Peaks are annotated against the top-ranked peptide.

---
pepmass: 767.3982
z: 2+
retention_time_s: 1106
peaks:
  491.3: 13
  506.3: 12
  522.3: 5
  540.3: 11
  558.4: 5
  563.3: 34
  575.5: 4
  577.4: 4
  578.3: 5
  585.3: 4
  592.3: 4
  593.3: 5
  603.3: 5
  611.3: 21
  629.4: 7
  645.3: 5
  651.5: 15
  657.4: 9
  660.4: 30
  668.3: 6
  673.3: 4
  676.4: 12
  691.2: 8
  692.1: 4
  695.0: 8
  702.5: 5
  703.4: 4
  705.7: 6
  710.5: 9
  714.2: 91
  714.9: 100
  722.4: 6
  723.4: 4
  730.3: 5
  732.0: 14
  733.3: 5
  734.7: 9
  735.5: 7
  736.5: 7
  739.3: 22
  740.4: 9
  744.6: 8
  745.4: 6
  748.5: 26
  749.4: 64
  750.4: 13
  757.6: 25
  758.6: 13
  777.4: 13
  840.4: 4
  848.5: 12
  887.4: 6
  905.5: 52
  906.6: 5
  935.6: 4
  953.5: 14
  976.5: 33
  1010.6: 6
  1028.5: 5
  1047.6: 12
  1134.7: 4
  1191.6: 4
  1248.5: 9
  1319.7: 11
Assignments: y5 at 506.3, b7-H2O at 540.3, b7 at 558.4, y6 at 563.3, b8-H2O at 611.3, b8 at 629.4, y16-H2O 2+ at 651.5, y16 2+ at 660.4, b9-H2O at 668.3, y7 at 676.4, b10-H2O at 739.3, b10-H2O isotope at 740.4, y8 at 777.4, b11-H2O at 840.4, y9 at 848.5, y10-H2O at 887.4, y10 at 905.5, y10 isotope at 906.6, b12-H2O at 953.5, y11 at 976.5, b13-H2O at 1010.6, b13 at 1028.5, y12 at 1047.6, y13 at 1134.7, y14 at 1191.6, y15 at 1248.5, y16 at 1319.7
Candidates:
#1 TIAGGSAAGATIGGTNSK (0.99)
Modifications: none | Chemical formula: C62H108N20O25 | Calculated mass: 1532.7794 Da | Share of listed intensity explained: 42% | Bond coverage: 12 of 17 | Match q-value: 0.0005 | Order taken from the database: T1-I2, G14-K18

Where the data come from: Organism(s): Bacillus subtilis subsp. subtilis str. 168. Recorded for this sample: strain: 168 trp+; material: cells (intracellular proteins); extract: Lys-C digest; method: LTQ Orbitrap Elite, CID. Method used for fragmentation: CID. MS2 resolution: low (0.5 m/z tolerance).